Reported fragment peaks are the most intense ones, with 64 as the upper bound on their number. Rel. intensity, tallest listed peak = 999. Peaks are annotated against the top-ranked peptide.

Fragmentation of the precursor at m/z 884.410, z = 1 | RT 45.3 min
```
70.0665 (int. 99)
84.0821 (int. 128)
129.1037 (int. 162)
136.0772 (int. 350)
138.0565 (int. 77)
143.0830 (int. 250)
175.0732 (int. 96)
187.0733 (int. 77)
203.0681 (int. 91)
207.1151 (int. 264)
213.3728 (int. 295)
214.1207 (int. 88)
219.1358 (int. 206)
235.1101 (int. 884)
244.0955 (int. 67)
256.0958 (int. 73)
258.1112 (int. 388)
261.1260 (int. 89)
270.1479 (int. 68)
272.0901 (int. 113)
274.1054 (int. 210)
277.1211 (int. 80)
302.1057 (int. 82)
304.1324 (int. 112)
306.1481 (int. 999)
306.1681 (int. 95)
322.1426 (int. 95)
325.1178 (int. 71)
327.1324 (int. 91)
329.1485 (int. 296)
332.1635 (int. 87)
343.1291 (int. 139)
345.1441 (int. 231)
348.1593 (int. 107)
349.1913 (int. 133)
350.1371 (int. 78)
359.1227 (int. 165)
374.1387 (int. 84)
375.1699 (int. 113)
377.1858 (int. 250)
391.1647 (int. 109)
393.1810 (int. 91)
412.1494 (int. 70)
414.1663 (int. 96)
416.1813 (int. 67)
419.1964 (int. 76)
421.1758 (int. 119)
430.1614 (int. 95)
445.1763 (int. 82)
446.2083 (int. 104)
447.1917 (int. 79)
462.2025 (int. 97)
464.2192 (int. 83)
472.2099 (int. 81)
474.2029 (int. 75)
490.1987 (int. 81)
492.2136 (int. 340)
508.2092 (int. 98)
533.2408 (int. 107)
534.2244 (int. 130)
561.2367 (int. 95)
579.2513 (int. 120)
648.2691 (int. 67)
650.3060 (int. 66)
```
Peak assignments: 136.0772 -> immonium Y, 143.0830 -> internal-AA, 175.0732 -> internal-SS, 187.0733 -> internal-AD, 203.0681 -> internal-DS, 207.1151 -> a2, 214.1207 -> internal-AAA, 219.1358 -> y2, 235.1101 -> b2, 256.0958 -> internal-ADS-18, 258.1112 -> internal-AAD, 274.1054 -> internal-ADS, 306.1481 -> b3, 306.1681 -> y3, 329.1485 -> internal-AAAD, 345.1441 -> internal-AADS, 349.1913 -> a4, 377.1858 -> b4, 464.2192 -> a5, 474.2029 -> b5-18, 492.2136 -> b5, 561.2367 -> b6-18, 579.2513 -> b6, 648.2691 -> b7-18, 650.3060 -> y7
Assignment: YAAADSSSL
P(correct): 99%
Competing matches: n/a
Modifications: none | Theoretical neutral mass: 883.3923 Da | Backbone bonds with an ion: 6 of 8 | Protein's organism: Homo sapiens | Precursor neutral mass: 883.403 Da | Order taken from the database: Y1-A2, S8-L9

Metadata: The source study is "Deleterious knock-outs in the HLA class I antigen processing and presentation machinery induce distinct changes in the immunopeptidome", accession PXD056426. Sample from Homo sapiens. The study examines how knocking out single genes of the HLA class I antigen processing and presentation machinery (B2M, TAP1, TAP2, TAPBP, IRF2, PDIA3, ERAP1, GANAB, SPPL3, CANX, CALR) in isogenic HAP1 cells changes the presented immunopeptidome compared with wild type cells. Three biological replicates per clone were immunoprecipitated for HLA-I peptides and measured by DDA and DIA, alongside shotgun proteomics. Experimental condition: strain: HAP1; material: cultured cells; extract: HLA class I immunopeptides (W6/32 immunoprecipitation). These peptides were analyzed without prior protease digestion. Spectra were recorded on Q Exactive HF using HCD fragmentation.